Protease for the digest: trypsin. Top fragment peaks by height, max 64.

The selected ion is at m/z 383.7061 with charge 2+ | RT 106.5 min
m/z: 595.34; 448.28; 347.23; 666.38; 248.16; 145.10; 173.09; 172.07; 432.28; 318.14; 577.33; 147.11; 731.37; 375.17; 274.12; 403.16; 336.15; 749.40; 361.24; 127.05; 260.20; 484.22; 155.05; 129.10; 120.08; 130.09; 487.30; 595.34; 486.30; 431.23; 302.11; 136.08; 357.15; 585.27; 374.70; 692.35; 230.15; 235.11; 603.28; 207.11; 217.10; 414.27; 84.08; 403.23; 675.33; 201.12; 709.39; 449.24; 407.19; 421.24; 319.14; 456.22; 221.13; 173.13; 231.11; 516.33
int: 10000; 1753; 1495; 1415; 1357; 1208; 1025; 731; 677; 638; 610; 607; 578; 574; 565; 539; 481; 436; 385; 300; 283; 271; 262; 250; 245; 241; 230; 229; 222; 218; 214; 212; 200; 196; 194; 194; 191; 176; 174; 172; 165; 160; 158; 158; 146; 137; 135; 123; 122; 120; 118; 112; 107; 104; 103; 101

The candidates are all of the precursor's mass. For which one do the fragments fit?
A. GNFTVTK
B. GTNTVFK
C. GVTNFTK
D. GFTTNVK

Choose A, GNFTVTK.

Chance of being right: 99%
What each peak is: 147.11 -> y1; 248.16 -> y2; 347.23 -> y3; 448.28 -> y4; 595.34 -> y5; 709.39 -> y6; 172.07 -> b2; 319.14 -> b3; 129.10 -> y1-H2O; 130.09 -> y1-NH3; 230.15 -> y2-H2O; 577.33 -> y5-H2O; 692.35 -> y6-NH3; 155.05 -> b2-NH3; 302.11 -> b3-NH3; 403.16 -> b4-NH3; 603.28 -> b6-NH3; 374.70 -> p-H2O++; 449.24 -> internal FTVT; 120.08 -> Imm-F
Probably mixed in: TAYATIK/2 at m/z 384.21, with 173.09 -> b2; 260.20 -> y2; 336.15 -> b3; 361.24 -> y3; 407.19 -> b4; 432.28 -> y4; 666.38 -> y6